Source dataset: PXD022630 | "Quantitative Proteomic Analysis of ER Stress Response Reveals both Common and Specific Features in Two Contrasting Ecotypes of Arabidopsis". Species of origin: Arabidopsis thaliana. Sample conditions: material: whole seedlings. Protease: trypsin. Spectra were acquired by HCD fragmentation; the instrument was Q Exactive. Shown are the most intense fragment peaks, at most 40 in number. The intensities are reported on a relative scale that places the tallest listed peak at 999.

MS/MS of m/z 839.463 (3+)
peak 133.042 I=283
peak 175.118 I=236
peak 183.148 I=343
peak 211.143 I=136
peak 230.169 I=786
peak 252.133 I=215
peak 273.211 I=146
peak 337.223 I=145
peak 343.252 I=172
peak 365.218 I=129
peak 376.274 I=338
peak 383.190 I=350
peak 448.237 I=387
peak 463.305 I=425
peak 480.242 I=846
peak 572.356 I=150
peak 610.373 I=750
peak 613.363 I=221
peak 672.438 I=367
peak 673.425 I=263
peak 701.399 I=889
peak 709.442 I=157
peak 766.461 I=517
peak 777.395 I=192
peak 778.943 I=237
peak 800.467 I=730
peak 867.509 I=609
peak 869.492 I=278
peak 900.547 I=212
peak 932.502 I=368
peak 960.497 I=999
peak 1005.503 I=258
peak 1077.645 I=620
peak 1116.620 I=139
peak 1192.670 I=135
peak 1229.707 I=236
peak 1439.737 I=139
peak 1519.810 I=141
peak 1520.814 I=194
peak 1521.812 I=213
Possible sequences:
* [TMT6plex]-LAGTEVC[Carbamidomethyl]PPGLDPITGVFSK[TMT6plex], very high
Formula: C108[13C]8H188N24[15N]2O33S
Calculated mass: 2515.3762 Da
Intensity explained: 74%
Backbone bonds with an ion: 13 of 19
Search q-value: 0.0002
Peak annotations: C(cam) immonium (133.04); internal PI-CO (183.15); internal PI (211.14); tag ion (230.17); internal PPG (252.13); b1 (343.25); internal PPGL (365.22); y1 (376.27); internal PGLD (383.19); y2 (463.31); internal PPGLD (480.24); b4 (572.36); y3 (610.37); b5 (701.40); y4 (709.44); y5 (766.46); y13^2+ (778.94); b6 (800.47); y6 (867.51); a7 (932.50); b7 (960.50); y8 (1077.65); y9 (1192.67); b12 (1439.74)